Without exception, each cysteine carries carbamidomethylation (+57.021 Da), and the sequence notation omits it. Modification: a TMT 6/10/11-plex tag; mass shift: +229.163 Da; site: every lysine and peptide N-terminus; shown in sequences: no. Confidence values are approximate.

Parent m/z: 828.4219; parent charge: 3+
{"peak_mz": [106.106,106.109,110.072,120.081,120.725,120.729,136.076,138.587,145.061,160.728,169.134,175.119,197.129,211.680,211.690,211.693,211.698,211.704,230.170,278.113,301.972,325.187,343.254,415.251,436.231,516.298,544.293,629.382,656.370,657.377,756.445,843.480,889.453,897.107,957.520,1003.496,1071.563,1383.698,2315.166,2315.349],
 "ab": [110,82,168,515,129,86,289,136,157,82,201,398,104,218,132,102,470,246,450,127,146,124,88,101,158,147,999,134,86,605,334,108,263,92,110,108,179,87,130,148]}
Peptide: NAEIVSGGNVFYNPVQEFNR
Probability correct: 99%
Alternatives: -
Modifications: only the fixed ones; Formula: C108[13C]4H168N29[15N]O34; Error: -0.2 ppm; Backbone bonds with an ion: 11 of 19; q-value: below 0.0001; Measured neutral mass: 2482.244 Da; Residues the ladder does not order: N1-A2, V10-Y12, P14-E17, F18-N19
Explained peaks:
ion	m/z
y1	175.119
y3	436.231
y7	889.453
y8	1003.496
b2	415.251
b3	544.293
b4	657.377
b5	756.445
b6	843.480
b8	957.520
b9	1071.563
a3	516.298
a4	629.382
internal SG	145.061
internal PV-CO	169.134
internal PV	197.129
internal YN	278.113
internal PVQ	325.187
imm F	120.081
imm Y	136.076
intact tag	230.170

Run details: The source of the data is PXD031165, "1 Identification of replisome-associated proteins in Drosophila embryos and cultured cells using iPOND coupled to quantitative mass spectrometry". In terms of species, the sample is from Drosophila melanogaster. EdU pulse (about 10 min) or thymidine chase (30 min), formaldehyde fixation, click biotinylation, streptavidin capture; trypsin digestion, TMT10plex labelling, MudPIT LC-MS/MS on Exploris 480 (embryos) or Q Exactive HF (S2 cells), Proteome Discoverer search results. Recorded for this sample: material: whole embryos; time: 3-5 h after egg laying (post-MZT); extract: iPOND streptavidin pull-down of EdU-labelled nascent chromatin; multiplexed conditions: EdU pulse and thymidine chase replicates. Protease: trypsin. The fragments were produced by HCD.